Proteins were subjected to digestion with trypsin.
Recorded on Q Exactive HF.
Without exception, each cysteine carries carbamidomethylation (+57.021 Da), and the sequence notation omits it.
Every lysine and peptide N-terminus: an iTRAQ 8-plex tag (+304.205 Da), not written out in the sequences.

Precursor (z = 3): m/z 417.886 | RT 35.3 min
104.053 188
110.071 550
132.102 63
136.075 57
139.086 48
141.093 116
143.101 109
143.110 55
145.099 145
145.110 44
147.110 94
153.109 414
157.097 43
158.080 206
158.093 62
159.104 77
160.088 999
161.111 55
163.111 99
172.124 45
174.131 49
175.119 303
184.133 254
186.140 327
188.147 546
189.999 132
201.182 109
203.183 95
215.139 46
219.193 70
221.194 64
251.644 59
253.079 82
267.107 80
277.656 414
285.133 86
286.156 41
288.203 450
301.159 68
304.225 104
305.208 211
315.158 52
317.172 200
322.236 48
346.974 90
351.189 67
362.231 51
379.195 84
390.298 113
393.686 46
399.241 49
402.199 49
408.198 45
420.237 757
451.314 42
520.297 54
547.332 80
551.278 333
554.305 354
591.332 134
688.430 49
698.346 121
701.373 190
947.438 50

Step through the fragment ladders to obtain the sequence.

Charge 3+ and m/z 417.886 put the neutral mass of the precursor at 1250.636 Da.

Start at 19.018 (water plus a proton) and follow the y series from the C-terminus:
y1 175.119: +156.101 = R
y2 288.203: +113.084 = L/I
y4 554.305: +266.102 = a gap (could be E + H, in either order)
y5 701.373: +147.068 = F
Mass difference, last y ion to MH+: 550.27 = a gap (could be D + M, after taking off the terminal +304.21, in either order)

b ladder from the N-terminus, baseline proton = 1.007:
b1 420.237: +419.230 = a mass that would fit D, after taking off the terminal +304.21
b2 551.278: +131.041 = M
b3 698.346: +147.068 = F

From these steps alone: [gap 419.230]MF[gap 266.102]LR. Any L could be I.

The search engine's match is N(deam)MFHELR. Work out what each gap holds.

(itraq8)-N(deam) accounts for the 419.230 gap (calc. 419.232).
HE accounts for the 266.102 gap (calc. 266.102).
Total: 1250.638 Da calculated, 1250.636 Da from the precursor.

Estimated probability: 95%
Annotated peaks:
104.053	immonium M
110.071	immonium H
158.093	y1-NH3
175.119	y1
277.656	y4²⁺
288.203	y2
351.189	y5²⁺
408.198	y6-NH3²⁺
420.237	b1
551.278	b2
554.305	y4
698.346	b3
701.373	y5